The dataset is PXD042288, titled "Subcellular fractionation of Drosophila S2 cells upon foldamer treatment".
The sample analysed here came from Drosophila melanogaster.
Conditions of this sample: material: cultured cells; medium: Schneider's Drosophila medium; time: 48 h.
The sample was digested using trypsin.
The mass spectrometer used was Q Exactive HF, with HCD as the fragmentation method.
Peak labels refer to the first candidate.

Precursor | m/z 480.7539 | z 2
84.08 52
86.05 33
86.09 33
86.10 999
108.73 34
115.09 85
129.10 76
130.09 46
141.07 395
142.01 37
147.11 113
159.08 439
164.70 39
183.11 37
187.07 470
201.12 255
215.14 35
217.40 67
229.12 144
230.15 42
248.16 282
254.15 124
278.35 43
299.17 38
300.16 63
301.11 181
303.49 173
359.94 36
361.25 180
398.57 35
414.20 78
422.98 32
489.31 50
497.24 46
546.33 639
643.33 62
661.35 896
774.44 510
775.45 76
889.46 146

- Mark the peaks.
  - 147.11: y1 +K
- 248.16: y2 +T
- 361.25: y3 +L
- 489.31: y4 +Q
- 546.33: y5 +G
- 661.35: y6 +D
- 774.44: y7 +L
- 889.46: y8 +D
- 187.07: b2 +AD
- 300.16: b3 +L
- 129.10: y1-H2O
- 130.09: y1-NH3
- 230.15: y2-H2O
- 159.08: a2
- 201.12: DL-CO internal
- 215.14: LT internal
- 229.12: DL internal
- 299.17: GQL internal
- 301.11: DGQ internal
- 414.20: LDGQ internal
- 84.08: K-NH3 immonium
- 86.10: L/I immonium

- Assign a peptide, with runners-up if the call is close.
  ADLDGQLTK
Certainty: 0.99

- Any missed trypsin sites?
  Zero.